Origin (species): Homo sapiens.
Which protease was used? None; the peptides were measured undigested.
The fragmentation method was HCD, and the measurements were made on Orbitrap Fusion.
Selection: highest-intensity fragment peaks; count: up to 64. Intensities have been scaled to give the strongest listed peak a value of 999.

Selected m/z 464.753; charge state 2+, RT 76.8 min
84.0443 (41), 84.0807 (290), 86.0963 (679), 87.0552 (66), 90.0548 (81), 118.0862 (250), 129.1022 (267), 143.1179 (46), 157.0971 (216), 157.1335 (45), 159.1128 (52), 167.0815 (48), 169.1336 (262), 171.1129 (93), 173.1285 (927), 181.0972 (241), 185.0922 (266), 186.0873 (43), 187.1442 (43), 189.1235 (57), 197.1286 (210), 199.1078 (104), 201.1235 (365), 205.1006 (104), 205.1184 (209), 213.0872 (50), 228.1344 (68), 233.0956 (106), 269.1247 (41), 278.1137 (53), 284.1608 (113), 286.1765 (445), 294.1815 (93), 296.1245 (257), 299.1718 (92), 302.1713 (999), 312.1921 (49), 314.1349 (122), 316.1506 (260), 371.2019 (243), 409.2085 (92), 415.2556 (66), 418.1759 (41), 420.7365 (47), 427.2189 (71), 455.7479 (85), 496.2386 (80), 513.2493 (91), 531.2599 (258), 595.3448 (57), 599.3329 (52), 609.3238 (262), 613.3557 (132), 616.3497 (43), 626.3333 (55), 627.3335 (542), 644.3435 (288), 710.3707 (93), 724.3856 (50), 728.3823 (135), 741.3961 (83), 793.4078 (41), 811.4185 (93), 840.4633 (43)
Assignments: y1 +V (118.0862) | y2 +S (205.1184) | y3 +P (302.1713) | y4 +L (415.2556) | y6 +PT (613.3557) | y7 +D (728.3823) | b2 +SL (201.1235) | b3 +D (316.1506) | b6 +PTL (627.3335) | b7 +P (724.3856) | b8 +S (811.4185) | y3-H2O (284.1608) | y6-H2O (595.3448) | y7-H2O (710.3707) | b5-H2O (496.2386) | b6-H2O (609.3238) | b8-H2O (793.4078) | a2 (173.1285) | parent-H2O++ (455.7479) | internal PS-CO (157.0971) | internal PS-H2O (167.0815) | internal PT-CO (171.1129) | internal PT-H2O (181.0972) | internal PS (185.0922) | internal PT (199.1078) | internal DP (213.0872) | internal PTL-H2O (294.1815) | internal DPT-H2O (296.1245) | internal PTL (312.1921) | internal DPT (314.1349) | internal LDPT (427.2189) | Imm-L/I (86.0963)
Proposed peptide: SLDPTLPSV, near certain, 99%
Chemical formula: C41H69N9O15 | Theoretical neutral mass: 927.4913 Da | Matched intensity: 65% | Backbone bonds with an ion: 6 of 8 | Measured neutral mass: 927.491 Da | Order not shown by the fragments: S1-L2, P4-T5